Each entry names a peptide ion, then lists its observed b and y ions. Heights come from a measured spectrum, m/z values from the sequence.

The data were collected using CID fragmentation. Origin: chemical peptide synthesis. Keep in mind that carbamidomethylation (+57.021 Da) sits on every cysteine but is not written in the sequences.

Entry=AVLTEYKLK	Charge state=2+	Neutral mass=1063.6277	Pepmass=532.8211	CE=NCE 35
| m/z | Height (%) | ion |
| ----- | ----- | ----- |
| 171.1128 | 9.7 | b2 |
| 260.1969 | 3.5 | y2 |
| 276.1812 | 0.1 | y4 2+ |
| 284.1969 | 6.9 | b3 |
| 385.2445 | 3.7 | b4 |
| 388.2918 | 2.7 | y3 |
| 391.2263 | 2.8 | y6 2+ |
| 403.2263 | 0.2 | b7 2+ |
| 447.7684 | 100.0 | y7 2+ |
| 459.7684 | 0.3 | b8 2+ |
| 497.3026 | 7.9 | y8 2+ |
| 514.2871 | 5.0 | b5 |
| 551.3552 | 16.6 | y4 |
| 677.3505 | 2.4 | b6 |
| 680.3978 | 20.6 | y5 |
| 781.4454 | 53.1 | y6 |
| 805.4454 | 1.9 | b7 |
| 894.5295 | 47.8 | y7 |
| 918.5295 | 9.3 | b8 |
| 993.5979 | 0.4 | y8 |

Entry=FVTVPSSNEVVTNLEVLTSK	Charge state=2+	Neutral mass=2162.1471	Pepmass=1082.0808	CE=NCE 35
| m/z | Height (%) | ion |
| ----- | ----- | ----- |
| 335.1925 | 3.0 | y3 |
| 348.1918 | 2.8 | b3 |
| 447.2602 | 3.9 | b4 |
| 448.2766 | 5.5 | y4 |
| 544.3130 | 0.7 | b5 |
| 547.3450 | 3.8 | y5 |
| 552.3190 | 1.0 | y10 2+ |
| 631.3450 | 0.7 | b6 |
| 666.3745 | 0.3 | y12 2+ |
| 676.3876 | 4.7 | y6 |
| 718.3770 | 0.1 | b7 |
| 723.3959 | 0.2 | y13 2+ |
| 789.4716 | 3.9 | y7 |
| 810.4280 | 0.8 | y15 2+ |
| 832.4199 | 1.3 | b8 |
| 858.9543 | 100.0 | y16 2+ |
| 903.5146 | 6.0 | y8 |
| 959.0124 | 11.5 | y18 2+ |
| 961.4625 | 2.2 | b9 |
| 1004.5623 | 20.9 | y9 |
| 1008.5466 | 1.2 | y19 2+ |
| 1060.5310 | 3.4 | b10 |
| 1103.6306 | 13.1 | y10 |
| 1159.5994 | 2.1 | b11 |
| 1202.6991 | 7.7 | y11 |
| 1260.6471 | 0.6 | b12 |
| 1331.7417 | 4.5 | y12 |
| 1374.6899 | 1.0 | b13 |
| 1445.7845 | 5.6 | y13 |
| 1487.7740 | 3.1 | b14 |
| 1532.8167 | 3.0 | y14 |
| 1616.8167 | 0.4 | b15 |
| 1619.8486 | 2.8 | y15 |
| 1715.8850 | 2.1 | b16 |
| 1716.9014 | 64.2 | y16 |
| 1815.9698 | 0.7 | y17 |
| 1828.9691 | 1.1 | b17 |
| 1917.0175 | 0.3 | y18 |
| 1930.0168 | 0.1 | b18 |

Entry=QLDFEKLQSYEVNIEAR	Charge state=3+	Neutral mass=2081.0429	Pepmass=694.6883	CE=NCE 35
| m/z | Height (%) | ion |
| ----- | ----- | ----- |
| 242.1499 | 5.9 | b2 |
| 244.6450 | 0.8 | y4 2+ |
| 246.1561 | 26.2 | y2 |
| 301.6665 | 1.8 | y5 2+ |
| 351.2007 | 5.3 | y6 2+ |
| 357.1768 | 5.1 | b3 |
| 375.1987 | 33.5 | y3 |
| 381.1951 | 2.0 | b6 2+ |
| 488.2827 | 33.9 | y4 |
| 497.2536 | 10.5 | y8 2+ |
| 501.7664 | 3.1 | b8 2+ |
| 504.2453 | 2.6 | b4 |
| 540.7697 | 6.4 | y9 2+ |
| 545.2824 | 3.6 | b9 2+ |
| 602.3256 | 100.0 | y5 |
| 604.7990 | 18.5 | y10 2+ |
| 626.8140 | 8.9 | b10 2+ |
| 633.2878 | 7.9 | b5 |
| 661.3409 | 9.9 | y11 2+ |
| 701.3940 | 69.7 | y6 |
| 725.3884 | 27.5 | y12 2+ |
| 761.3828 | 3.4 | b6 |
| 789.9097 | 24.0 | y13 2+ |
| 797.8910 | 2.2 | b13 2+ |
| 830.4366 | 75.7 | y7 |
| 854.4330 | 19.9 | b14 2+ |
| 874.4669 | 5.5 | b7 |
| 918.9543 | 3.9 | b15 2+ |
| 954.4729 | 5.2 | b16 2+ |
| 977.4995 | 9.7 | y16 2+ |
| 993.5000 | 23.3 | y8 |
| 1002.5255 | 3.2 | b8 |
| 1080.5320 | 35.6 | y9 |
| 1089.5575 | 2.4 | b9 |
| 1208.5906 | 3.8 | y10 |
| 1252.6208 | 0.9 | b10 |
| 1321.6747 | 1.6 | y11 |
| 1381.6635 | 0.9 | b11 |
| 1449.7697 | 0.4 | y12 |
| 1480.7318 | 0.4 | b12 |
| 1578.8123 | 1.2 | y13 |
| 1594.7748 | 0.1 | b13 |